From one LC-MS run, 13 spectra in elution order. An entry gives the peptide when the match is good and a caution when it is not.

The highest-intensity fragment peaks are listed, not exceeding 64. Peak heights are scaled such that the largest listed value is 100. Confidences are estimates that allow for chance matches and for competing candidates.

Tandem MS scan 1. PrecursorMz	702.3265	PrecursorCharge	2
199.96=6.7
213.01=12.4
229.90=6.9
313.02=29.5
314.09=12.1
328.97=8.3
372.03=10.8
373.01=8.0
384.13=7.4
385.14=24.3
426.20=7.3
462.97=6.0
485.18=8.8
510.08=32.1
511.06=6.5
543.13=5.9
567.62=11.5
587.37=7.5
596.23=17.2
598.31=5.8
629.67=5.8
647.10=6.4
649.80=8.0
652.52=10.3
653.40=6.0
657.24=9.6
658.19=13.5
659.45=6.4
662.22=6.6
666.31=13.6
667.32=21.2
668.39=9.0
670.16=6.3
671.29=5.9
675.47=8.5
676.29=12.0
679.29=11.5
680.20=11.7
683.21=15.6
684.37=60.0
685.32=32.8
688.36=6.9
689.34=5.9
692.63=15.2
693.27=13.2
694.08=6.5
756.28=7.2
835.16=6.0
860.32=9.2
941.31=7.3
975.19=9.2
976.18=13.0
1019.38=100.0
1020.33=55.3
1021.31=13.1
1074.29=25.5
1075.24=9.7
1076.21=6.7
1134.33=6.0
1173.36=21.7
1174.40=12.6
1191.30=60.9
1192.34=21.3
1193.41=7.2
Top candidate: VLGN(+0.98)PSNEEMNAK
Confidence: 0.95
Modifications: deamidation on N4; Observed mass: 1402.638 Da; Residues the ladder does not order: V1-L2, P5-S6, M10-K13
Labelled peaks: 835.16 (y7), 1019.38 (y9 +PS), 510.08 (y9(2+)), 1134.33 (y10 +N(+0.98)), 567.62 (y10(2+)), 1191.30 (y11 +G), 596.23 (y11(2+)), 213.01 (b2 +VL), 385.14 (b4 +GN(+0.98)), 683.21 (b7 +PSN), 941.31 (b9 +EE), 199.96 (y2-H2O), 1173.36 (y11-H2O), 693.27 (prec-H2O(2+)), 1020.33 (y9 13C), 1192.34 (y11 13C)

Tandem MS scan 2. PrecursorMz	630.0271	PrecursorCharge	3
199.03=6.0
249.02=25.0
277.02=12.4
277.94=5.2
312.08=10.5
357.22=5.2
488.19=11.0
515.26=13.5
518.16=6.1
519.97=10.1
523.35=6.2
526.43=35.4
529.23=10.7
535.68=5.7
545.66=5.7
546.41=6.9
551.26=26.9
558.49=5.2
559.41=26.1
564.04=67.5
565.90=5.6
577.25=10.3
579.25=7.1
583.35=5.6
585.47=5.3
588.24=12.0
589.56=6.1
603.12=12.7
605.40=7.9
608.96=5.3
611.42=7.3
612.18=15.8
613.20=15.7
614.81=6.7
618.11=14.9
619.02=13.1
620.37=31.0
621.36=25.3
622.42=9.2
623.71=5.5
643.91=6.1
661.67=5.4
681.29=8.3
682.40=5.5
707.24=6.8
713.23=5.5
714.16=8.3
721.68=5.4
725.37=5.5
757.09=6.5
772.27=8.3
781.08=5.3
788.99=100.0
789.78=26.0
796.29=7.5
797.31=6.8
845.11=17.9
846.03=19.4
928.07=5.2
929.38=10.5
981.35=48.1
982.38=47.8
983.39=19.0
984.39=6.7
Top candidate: unassigned
Observed mass: 1887.059 Da

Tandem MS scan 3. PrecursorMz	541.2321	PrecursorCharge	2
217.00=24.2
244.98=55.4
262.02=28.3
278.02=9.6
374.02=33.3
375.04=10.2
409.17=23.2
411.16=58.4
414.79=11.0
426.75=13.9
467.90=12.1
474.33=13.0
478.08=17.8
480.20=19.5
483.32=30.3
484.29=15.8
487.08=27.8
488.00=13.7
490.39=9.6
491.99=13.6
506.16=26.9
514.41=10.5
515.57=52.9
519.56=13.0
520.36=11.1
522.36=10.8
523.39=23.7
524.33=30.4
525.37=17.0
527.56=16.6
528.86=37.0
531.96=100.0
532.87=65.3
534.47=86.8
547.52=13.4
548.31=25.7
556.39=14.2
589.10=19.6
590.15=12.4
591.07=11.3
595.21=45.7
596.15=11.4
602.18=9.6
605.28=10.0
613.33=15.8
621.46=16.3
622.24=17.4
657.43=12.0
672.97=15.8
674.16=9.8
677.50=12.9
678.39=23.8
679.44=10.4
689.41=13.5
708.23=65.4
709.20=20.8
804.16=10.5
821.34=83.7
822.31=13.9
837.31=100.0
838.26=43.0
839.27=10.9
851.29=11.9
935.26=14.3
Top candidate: N(+0.98)EELDAMMK
Confidence: 0.95
Modifications: deamidation on N1; Observed mass: 1080.450 Da; Residues the ladder does not order: N1-E2
Labelled peaks: 278.02 (y2 +MK), 409.17 (y3 +M), 480.20 (y4 +A), 595.21 (y5 +D), 708.23 (y6 +L), 837.31 (y7 +E), 244.98 (b2 +N(+0.98)E), 374.02 (b3 +E), 487.08 (b4 +L), 602.18 (b5 +D), 804.16 (b7 +AM), 935.26 (b8 +M), 217.00 (a2), 531.96 (prec-H2O(2+)), 375.04 (b3 13C), 596.15 (y5 13C), 709.20 (y6 13C), 838.26 (y7 13C)

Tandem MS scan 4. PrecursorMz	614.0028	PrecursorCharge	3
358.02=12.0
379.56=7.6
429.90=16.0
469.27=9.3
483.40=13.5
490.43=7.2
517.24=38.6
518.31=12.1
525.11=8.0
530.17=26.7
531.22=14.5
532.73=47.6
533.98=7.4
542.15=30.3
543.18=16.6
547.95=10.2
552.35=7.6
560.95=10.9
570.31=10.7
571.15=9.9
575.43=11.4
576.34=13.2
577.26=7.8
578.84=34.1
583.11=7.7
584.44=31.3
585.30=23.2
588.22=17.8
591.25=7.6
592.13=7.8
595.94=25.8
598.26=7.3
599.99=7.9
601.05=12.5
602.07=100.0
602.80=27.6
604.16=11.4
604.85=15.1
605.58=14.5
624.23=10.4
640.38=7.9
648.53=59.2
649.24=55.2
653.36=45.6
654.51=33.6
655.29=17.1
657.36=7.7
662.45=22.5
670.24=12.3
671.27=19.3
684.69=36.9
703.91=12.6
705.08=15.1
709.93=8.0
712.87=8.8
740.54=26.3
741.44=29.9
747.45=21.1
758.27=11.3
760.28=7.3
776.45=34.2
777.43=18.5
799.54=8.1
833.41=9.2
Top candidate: LSQ(+0.98)QIASHVVSTATQLR
Confidence: 0.45
Competing matches: LSQQ(+0.98)IASHVVSTATQLR, 0.45
Localization is not certain.
Observed mass: 1838.987 Da
Labelled peaks (best match): 517.24 (y4), 588.22 (y5 +A), 776.45 (y7 +ST), 599.99 (y11(2+)), 483.40 (b9(2+)), 532.73 (b10(2+) +V), 662.45 (b13(2+) +STA), 712.87 (b14(2+) +T), 833.41 (b16(2+) +QL), 576.34 (b11(2+) or y16(3+)), 518.31 (y4 13C), 777.43 (y7 13C)

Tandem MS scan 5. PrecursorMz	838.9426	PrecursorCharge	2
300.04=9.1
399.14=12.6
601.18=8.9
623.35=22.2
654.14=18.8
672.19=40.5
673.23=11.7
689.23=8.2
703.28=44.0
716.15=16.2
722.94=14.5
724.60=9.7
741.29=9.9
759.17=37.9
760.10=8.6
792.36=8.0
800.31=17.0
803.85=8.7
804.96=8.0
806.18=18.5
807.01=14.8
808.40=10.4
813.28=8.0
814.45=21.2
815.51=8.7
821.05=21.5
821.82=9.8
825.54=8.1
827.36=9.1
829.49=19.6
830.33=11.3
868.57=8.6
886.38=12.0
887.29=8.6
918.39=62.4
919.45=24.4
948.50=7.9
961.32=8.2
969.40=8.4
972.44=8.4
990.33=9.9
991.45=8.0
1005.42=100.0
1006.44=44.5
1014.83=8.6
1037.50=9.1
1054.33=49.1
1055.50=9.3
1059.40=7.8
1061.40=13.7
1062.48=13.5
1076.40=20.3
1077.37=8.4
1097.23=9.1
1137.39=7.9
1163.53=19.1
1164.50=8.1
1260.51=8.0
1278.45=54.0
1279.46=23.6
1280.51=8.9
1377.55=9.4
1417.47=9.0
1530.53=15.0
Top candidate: DLAVDSASPVYQ(+0.98)AVIK
Confidence: 0.90
Modifications: deamidation on Q12; Observed mass: 1675.871 Da; Residues the ladder does not order: D1-A3, P9-V14
Labelled peaks: 918.39 (y8), 1005.42 (y9 +S), 1076.40 (y10 +A), 1163.53 (y11 +S), 1278.45 (y12 +D), 1377.55 (y13 +V), 689.23 (y13(2+)), 300.04 (b3 +DLA), 399.14 (b4 +V), 601.18 (b6 +DS), 672.19 (b7 +A), 759.17 (b8 +S), 1417.47 (b14), 1530.53 (b15 +I), 1059.40 (y10-NH3), 1260.51 (y12-H2O), 654.14 (b7-H2O), 673.23 (b7 13C), 760.10 (b8 13C), 919.45 (y8 13C), 1006.44 (y9 13C), 1077.37 (y10 13C), 1164.50 (y11 13C), 1279.46 (y12 13C)

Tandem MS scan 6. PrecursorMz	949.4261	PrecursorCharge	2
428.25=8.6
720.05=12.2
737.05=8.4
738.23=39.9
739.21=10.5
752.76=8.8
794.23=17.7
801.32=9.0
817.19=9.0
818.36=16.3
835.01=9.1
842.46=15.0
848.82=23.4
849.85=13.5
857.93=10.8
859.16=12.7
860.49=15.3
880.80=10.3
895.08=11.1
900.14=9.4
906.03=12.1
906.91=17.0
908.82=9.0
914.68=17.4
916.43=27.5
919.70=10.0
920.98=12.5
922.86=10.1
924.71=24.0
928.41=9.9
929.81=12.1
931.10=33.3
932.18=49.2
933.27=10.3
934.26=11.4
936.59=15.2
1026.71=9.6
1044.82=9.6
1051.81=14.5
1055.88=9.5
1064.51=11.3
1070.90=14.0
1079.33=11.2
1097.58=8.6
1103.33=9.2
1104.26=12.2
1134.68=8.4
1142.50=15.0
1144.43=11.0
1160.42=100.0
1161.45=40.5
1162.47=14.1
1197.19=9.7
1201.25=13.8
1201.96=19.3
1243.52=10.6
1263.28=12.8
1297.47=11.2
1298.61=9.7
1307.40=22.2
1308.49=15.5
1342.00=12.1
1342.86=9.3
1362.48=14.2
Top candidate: N(+0.98)M(+15.99)WAAFPPDVGGNVDYK
Confidence: 0.35
Observed mass: 1896.838 Da
Labelled peaks: 1160.42 (y11), 1307.40 (y12 +F), 738.23 (b6), 835.01 (b7 +P), 932.18 (b8 +P), 720.05 (b6-H2O), 817.19 (b7-H2O), 818.36 (y15(2+) or b7-NH3), 739.21 (b6 13C), 933.27 (b8 13C), 1161.45 (y11 13C), 1308.49 (y12 13C)

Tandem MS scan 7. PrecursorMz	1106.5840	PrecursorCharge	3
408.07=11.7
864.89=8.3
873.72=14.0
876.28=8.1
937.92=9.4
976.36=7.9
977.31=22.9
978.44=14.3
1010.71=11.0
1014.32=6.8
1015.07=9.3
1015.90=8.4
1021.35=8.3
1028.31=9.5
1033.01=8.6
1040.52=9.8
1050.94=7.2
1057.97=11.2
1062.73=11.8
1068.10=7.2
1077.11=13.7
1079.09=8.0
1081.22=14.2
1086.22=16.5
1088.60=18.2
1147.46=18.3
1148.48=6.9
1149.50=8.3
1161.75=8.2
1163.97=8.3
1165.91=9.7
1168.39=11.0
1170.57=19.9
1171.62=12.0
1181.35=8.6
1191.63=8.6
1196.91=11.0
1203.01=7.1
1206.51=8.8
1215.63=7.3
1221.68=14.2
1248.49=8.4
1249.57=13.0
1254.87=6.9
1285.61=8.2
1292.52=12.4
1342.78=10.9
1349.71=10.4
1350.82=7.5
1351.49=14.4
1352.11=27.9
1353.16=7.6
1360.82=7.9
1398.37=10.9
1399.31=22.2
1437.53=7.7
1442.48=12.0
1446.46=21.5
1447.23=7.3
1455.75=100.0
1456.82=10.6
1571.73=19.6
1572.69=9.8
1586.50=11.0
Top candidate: EAFSSVIIKEPQIEPTADLTGITNQLITC(+57.02)K as its M+1 isotope
Confidence: 0.80
Observed mass: 3316.730 Da (M+1 peak)
Labelled peaks: 408.07 (y3 +TC(+57.02)K), 876.28 (y7), 977.31 (y8 +T), 1147.46 (y10 +GI), 1248.49 (y11 +T), 873.72 (y16(2+)), 937.92 (y17(2+) +E), 1292.52 (y23(2+)), 1398.37 (y25(2+) +VI), 1571.73 (b14), 1170.57 (b22(2+)), 1455.75 (b27(2+)), 1148.48 (y10 13C), 1572.69 (b14 13C)

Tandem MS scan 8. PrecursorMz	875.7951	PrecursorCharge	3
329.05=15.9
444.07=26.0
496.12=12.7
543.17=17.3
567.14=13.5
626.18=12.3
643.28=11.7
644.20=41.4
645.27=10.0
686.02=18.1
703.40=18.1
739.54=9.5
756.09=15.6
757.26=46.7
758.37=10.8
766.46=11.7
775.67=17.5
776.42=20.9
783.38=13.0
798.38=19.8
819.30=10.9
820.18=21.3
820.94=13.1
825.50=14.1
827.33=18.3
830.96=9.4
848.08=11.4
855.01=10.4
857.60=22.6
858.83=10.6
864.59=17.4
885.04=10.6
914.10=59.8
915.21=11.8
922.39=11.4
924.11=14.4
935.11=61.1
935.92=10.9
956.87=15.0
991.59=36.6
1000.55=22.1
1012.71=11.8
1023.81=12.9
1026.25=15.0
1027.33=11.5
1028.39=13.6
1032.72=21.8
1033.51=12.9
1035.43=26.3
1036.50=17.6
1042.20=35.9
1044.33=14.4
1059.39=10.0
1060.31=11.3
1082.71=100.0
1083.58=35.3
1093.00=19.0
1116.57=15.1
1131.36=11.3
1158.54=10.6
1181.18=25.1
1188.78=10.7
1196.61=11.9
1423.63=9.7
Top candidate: IPADVDPLTITSSLSSDGVLTVN(+0.98)GPR
Confidence: 0.40
Observed mass: 2624.363 Da
Labelled peaks: 329.05 (y3 +GPR), 444.07 (y4 +N(+0.98)), 543.17 (y5 +V), 644.20 (y6 +T), 757.26 (y7 +L), 1028.39 (y10 +DGV), 496.12 (b5), 922.39 (b9), 1035.43 (b10 +I), 1423.63 (b14), 756.09 (b15(2+) +S), 935.11 (b19(2+)), 991.59 (b20(2+) +L), 1042.20 (b21(2+) +T), 626.18 (y6-H2O), 703.40 (b14-H2O(2+)), 1082.71 (b22-H2O(2+)), 645.27 (y6 13C), 758.37 (y7 13C), 1036.50 (b10 13C)

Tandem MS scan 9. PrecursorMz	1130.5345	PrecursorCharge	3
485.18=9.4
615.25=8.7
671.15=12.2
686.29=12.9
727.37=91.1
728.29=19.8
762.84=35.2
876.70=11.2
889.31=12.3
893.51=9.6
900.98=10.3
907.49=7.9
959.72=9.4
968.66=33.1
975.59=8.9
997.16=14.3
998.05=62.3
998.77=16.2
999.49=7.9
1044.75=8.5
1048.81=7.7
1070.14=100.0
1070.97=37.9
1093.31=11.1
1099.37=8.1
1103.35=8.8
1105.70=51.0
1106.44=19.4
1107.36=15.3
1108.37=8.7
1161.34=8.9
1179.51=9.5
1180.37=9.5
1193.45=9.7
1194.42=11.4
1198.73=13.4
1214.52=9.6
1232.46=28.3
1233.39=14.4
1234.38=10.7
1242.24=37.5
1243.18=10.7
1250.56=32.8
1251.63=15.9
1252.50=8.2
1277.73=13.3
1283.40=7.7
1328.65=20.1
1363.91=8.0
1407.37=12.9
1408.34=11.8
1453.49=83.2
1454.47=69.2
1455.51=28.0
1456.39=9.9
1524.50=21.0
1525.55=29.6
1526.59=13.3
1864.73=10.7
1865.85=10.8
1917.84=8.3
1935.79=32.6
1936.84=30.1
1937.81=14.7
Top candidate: YTIVVSATASDAAPLQYLAPYSGC(+57.02)SMGEYFR as its M+1 isotope
Confidence: 0.90
Modifications: carbamidomethylation on C24; Observed mass: 3388.582 Da (M+1 peak); Residues the ladder does not order: Y1-V5, A7-T8, D11-A12, P14-Q16, P20-Y21, G23-C24, S25-M26, G27-E28, Y29-R31
Labelled peaks: 485.18 (y3 +YFR), 671.15 (y5 +GE), 889.31 (y7 +SM), 1106.44 (y9 +GC(+57.02)), 1193.45 (y10 +S), 1453.49 (y12 +PY), 727.37 (y12(2+)), 1524.50 (y13 +A), 762.84 (y13(2+)), 900.98 (y15(2+) +YL), 1070.14 (y18(2+) +PLQ), 1105.70 (y19(2+) +A), 1198.73 (y21(2+) +DA), 1242.24 (y22(2+) +S), 1277.73 (y23(2+) +A), 1363.91 (y25(2+) +AT), 1407.37 (y26(2+) +S), 1179.51 (b12), 876.70 (b17(2+)), 1935.79 (b19 +LA), 968.66 (b19(2+)), 1232.46 (b13-H2O), 1250.56 (b13 or b24(2+)), 1107.36 (y9 13C), 1233.39 (b13-H2O 13C), 1454.47 (y12 13C), 1936.84 (b19 13C)

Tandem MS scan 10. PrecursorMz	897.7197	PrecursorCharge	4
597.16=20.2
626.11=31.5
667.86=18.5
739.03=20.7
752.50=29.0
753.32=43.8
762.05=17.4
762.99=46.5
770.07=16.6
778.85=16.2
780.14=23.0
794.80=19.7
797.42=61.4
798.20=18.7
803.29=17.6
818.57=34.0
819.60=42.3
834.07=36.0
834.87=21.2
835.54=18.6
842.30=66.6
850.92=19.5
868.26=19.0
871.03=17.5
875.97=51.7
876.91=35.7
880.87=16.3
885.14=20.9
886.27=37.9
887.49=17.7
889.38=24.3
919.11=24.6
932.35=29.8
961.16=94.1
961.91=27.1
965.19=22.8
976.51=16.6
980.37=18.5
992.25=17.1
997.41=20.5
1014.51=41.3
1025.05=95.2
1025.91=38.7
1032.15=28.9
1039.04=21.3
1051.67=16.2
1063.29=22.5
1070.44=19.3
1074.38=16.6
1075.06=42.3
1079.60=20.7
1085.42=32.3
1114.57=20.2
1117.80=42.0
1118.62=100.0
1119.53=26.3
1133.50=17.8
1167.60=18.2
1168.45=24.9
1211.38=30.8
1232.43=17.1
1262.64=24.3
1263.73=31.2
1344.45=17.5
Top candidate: SDGLKGLYQGFSVSVQGIIIYRAAYFGVYDTAK as its M+1 isotope
Confidence: 0.90
Modifications: none; Observed mass: 3586.850 Da (M+1 peak); Residues the ladder does not order: S1-F11, S12-S14, G17-I18, Y21-A23, G27-V28, Y29-K33
Labelled peaks: 597.16 (y5), 753.32 (y7 +GV), 762.99 (y13(2+)), 819.60 (y14(2+) +I), 961.16 (y17(2+) +GII), 1025.05 (y18(2+) +Q), 1075.06 (y19(2+) +V), 1211.38 (y22(2+) +SVS), 770.07 (b15(2+)), 834.07 (b16(2+) +Q), 919.11 (b18(2+) +GI), 1032.15 (b20(2+) +II), 818.57 (b23(3+) +YRA), 1262.64 (b24(2+) +A), 842.30 (b24(3+)), 1344.45 (b25(2+) +Y), 875.97 (y24(3+) or y15(2+)), 1167.60 (y21(2+) or y32(3+))

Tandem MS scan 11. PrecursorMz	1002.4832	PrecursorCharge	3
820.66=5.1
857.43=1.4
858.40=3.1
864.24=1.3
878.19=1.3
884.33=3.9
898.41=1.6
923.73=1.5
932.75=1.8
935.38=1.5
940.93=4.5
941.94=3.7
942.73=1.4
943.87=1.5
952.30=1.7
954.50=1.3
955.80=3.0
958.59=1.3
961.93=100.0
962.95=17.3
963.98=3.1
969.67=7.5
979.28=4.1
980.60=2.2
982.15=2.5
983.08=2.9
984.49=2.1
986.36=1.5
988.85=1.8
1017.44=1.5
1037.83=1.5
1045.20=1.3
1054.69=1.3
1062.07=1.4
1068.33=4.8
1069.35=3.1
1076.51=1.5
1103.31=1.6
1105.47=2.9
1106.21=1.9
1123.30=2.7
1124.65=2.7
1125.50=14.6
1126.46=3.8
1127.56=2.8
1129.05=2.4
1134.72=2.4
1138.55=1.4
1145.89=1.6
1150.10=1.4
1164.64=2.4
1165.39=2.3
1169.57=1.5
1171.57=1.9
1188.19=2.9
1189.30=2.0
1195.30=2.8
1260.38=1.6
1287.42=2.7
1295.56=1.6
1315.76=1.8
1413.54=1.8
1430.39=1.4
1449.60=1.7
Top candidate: ENTLYQFQVSAMNIAGLGAPSTVSECFK
Confidence: 0.60
Observed mass: 3004.428 Da
Labelled peaks: 1068.33 (y10), 1125.50 (y11 +G), 1129.05 (y22(2+)), 1123.30 (b9), 884.33 (b16(2+)), 940.93 (b17(2+) +L), 979.28 (y9-H2O), 1105.47 (b9-H2O), 1069.35 (y10 13C), 1126.46 (y11 13C)

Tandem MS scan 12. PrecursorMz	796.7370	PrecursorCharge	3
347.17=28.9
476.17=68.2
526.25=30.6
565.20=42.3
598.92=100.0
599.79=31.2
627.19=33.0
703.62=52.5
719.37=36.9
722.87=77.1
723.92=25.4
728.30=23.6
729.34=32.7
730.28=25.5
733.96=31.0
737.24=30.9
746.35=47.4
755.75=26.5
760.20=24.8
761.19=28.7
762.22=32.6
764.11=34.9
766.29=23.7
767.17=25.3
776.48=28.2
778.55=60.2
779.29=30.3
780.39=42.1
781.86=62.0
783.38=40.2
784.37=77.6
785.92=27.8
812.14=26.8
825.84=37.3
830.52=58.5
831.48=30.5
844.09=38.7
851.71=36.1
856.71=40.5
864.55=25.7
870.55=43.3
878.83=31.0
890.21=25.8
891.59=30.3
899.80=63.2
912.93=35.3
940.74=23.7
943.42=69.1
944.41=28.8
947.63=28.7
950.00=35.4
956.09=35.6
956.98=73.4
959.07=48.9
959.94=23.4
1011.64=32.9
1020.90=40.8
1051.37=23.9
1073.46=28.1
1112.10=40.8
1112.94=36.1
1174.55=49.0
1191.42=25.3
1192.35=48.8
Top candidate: ELDLSNNC(+57.02)MGGPGVLQLLESLK as its M+1 isotope
Confidence: 0.80
Observed mass: 2387.189 Da (M+1 peak)
Labelled peaks: 347.17 (y3 +SLK), 476.17 (y4 +E), 830.52 (y7 +QLL), 943.42 (y8 +L), 598.92 (y11(2+) +PGV), 627.19 (y12(2+) +G), 959.07 (y18(2+)), 1073.46 (y20(2+) +DL), 1191.42 (b11), 722.87 (b14(2+) +PGV), 779.29 (b15(2+) +L), 899.80 (b17(2+) +QL), 1020.90 (b19(2+) +LE), 947.63 (b18-H2O(2+)), 831.48 (y7 13C), 944.41 (y8 13C)

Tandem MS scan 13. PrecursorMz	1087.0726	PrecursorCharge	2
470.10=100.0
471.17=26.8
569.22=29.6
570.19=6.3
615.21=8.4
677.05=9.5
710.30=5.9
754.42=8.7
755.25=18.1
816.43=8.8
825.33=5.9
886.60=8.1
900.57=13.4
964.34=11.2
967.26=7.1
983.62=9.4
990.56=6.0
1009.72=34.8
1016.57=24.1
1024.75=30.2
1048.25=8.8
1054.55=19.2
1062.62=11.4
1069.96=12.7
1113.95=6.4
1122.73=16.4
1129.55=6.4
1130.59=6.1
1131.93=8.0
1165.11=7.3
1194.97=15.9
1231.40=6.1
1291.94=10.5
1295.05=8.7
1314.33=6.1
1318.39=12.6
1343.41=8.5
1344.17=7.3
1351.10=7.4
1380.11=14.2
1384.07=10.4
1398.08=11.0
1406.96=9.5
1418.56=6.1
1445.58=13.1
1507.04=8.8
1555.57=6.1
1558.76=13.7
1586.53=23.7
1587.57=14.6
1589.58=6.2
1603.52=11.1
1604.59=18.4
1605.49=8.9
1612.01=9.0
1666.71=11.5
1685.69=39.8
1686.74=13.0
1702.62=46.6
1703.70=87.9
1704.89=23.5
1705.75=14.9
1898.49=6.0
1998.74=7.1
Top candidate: TLWTILDVTDQ(+0.98)MWVPVVR
Confidence: 0.95
Modifications: deamidation on Q11; Observed mass: 2172.131 Da; Residues the ladder does not order: T1-I5, D7-V8, T9-M12, P15-R18
Labelled peaks: 470.10 (y4), 569.22 (y5 +V), 755.25 (y6 +W), 1231.40 (y10), 1445.58 (y12 +DV), 1558.76 (y13 +L), 615.21 (b5), 1418.56 (b12), 1604.59 (b13 +W), 1703.70 (b14 +V), 710.30 (b6-H2O), 825.33 (b7-H2O), 1586.53 (b13-H2O), 1685.69 (b14-H2O), 471.17 (y4 13C), 570.19 (y5 13C), 1605.49 (b13 13C), 1686.74 (b14-H2O 13C), 1704.89 (b14 13C)

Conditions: Proteolytic enzyme: trypsin. The technique used to fragment the peptides was CID. The fragment scans are low resolution (about ±0.5 m/z).